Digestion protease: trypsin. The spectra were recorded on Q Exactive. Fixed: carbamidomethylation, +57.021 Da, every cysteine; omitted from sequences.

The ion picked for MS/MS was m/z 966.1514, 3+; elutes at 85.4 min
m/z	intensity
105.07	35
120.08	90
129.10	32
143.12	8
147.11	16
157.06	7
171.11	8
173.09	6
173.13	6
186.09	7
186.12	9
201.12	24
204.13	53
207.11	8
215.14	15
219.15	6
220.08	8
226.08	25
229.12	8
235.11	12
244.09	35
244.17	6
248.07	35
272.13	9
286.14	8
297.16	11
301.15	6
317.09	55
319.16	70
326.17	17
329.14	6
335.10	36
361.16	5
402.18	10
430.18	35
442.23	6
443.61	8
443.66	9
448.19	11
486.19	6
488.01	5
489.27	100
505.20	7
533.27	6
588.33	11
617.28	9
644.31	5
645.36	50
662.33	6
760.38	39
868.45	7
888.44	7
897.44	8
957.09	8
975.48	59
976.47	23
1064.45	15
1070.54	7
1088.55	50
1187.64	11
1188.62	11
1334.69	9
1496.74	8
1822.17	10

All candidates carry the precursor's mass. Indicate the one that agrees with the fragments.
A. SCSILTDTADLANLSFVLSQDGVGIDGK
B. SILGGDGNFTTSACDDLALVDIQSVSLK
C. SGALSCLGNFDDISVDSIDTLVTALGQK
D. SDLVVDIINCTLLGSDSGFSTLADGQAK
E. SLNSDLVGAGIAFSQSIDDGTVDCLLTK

SCSILTDTADLANLSFVLSQDGVGIDGK, option A.

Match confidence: secure, 99%
Assigned peaks: y5 = 489.27 | Imm-F = 120.08 | y3 = 319.16 | y10 = 975.48 | b3-H2O = 317.09 | y2 = 204.13 | y7 = 645.36 | y11 = 1088.55 | y8 = 760.38 | b3 = 335.10 | int QD = 244.09 | b2 = 248.07 | b4-H2O = 430.18 | y1-H2O = 129.10 | int SI = 201.12 | y1 = 147.11 | int LT = 215.14 | b10 = 1064.45 | int SF = 235.11 | y6 = 588.33 | y12 = 1187.64 | b4 = 448.19 | int DGV = 272.13 | y13 = 1334.69 | y2-H2O = 186.12 | int GI-CO = 143.12 | int GI = 171.11 | int SF-CO = 207.11 | int DL = 229.12 | a2 = 220.08 | int GID = 286.14 | int AN = 186.09 | y11-H2O = 1070.54 | y9 = 888.44 | int TA = 173.09 | y3-H2O = 301.15 | int DGVG = 329.14 | int SI-CO = 173.13 | int CSI = 361.16 | b6-H2O = 644.31